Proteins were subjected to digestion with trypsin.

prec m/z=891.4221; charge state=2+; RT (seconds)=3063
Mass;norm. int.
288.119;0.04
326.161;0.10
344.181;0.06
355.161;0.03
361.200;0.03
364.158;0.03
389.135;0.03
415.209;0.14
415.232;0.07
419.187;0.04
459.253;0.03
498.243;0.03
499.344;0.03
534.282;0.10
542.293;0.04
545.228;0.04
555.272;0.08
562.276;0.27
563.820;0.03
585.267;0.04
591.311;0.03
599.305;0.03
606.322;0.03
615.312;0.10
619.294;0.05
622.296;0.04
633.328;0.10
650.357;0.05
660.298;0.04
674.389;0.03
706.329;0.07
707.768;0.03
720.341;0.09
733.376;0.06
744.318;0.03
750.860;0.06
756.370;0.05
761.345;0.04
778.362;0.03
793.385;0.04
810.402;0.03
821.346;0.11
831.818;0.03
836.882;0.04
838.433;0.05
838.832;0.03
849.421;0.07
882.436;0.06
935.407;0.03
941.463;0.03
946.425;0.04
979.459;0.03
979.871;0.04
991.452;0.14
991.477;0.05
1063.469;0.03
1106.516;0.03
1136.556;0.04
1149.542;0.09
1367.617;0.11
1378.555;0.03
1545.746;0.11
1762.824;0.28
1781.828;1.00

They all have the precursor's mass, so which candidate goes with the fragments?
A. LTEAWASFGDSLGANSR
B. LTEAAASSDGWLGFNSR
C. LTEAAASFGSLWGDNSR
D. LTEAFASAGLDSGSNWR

Best fit: D

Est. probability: 99%
Assignments: {"344.181": "b3", "361.200": "y2", "562.276": "y4", "615.312": "b6-H2O", "619.294": "y5", "633.328": "b6", "706.329": "y6", "821.346": "y7", "882.436": "precursor-H2O(2+)", "991.452": "y9", "1149.542": "y11", "1367.617": "y13"}